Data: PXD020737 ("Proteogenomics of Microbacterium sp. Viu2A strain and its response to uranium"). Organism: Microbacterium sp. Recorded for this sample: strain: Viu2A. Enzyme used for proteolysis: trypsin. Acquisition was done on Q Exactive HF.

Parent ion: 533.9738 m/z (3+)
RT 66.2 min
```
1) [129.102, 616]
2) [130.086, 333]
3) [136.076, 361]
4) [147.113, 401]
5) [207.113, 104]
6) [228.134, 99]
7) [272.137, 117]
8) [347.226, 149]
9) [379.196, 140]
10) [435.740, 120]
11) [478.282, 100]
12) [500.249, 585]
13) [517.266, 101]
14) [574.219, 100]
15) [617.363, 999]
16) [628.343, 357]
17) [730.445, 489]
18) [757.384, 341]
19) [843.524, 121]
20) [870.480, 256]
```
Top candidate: DRLDKELIGNVSLK
Chance of being right: 0.99
Mods: none; Chemical formula: C69H122N20O23; Mass error: +0.2 ppm; Matched intensity: 87%; Bonds covered: 8 of 13; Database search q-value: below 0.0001; Protein: Translational GTPase TypA (typA, A0ACD4B2Q7); Position in protein: 360-373; Measured neutral mass: 1598.900 Da
Explained peaks: [(129.102, "y1-H2O"), (130.086, "y1-NH3"), (147.113, "y1"), (272.137, "b2"), (347.226, "y3"), (379.196, "b6^2"), (435.740, "b7^2"), (478.282, "y9-NH3^2"), (500.249, "b4"), (617.363, "y6"), (628.343, "b5"), (730.445, "y7"), (757.384, "b6"), (843.524, "y8"), (870.480, "b7")]